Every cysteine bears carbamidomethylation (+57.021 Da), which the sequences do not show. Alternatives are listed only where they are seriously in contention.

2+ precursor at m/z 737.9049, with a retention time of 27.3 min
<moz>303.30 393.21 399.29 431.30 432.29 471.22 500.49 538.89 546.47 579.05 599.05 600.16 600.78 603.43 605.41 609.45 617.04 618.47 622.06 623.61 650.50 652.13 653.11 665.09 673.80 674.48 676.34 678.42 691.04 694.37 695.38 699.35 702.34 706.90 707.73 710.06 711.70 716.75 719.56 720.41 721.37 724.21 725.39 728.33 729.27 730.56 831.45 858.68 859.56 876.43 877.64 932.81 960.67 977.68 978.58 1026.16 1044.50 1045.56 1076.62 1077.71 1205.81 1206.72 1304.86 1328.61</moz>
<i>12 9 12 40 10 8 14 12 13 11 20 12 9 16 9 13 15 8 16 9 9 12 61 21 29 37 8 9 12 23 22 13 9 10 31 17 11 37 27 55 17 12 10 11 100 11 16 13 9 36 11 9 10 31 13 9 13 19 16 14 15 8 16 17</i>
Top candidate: AVVEVTCVADRKK
How sure: secure, 99%
Chemical formula: C62H111N19O20S; Monoisotopic mass: 1473.7973 Da; Error: -1.4 ppm; Matched intensity: 41%; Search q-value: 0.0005; Protein: Alpha-galactosidase (melA, O34645); Protein positions: 343-355; Species: Bacillus subtilis; Order taken from the database: V8-A9, R11-K12
Fragment assignments: 431.30 is y3; 546.47 is y4; 716.75 is y6; 876.43 is y7; 977.68 is y8; 1076.62 is y9; 538.89 is y9^2; 1205.81 is y10; 603.43 is y10^2; 1304.86 is y11; 653.11 is y11^2; 702.34 is y12^2; 399.29 is b4; 1044.50 is b10; 1328.61 is b12; 729.27 is precursor-H2O^2; 432.29 is y3+i; 978.58 is y8+i; 1206.72 is y10+i

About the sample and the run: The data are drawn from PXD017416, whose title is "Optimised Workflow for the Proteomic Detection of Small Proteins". Biological source: Bacillus subtilis subsp. subtilis str. 168. Experimental condition: strain: 168 trp+; material: cells; extract: Lys-C digest; method: LTQ Orbitrap Elite, CID. Fragmentation technique: CID. The fragment scans are low resolution (about ±0.5 m/z).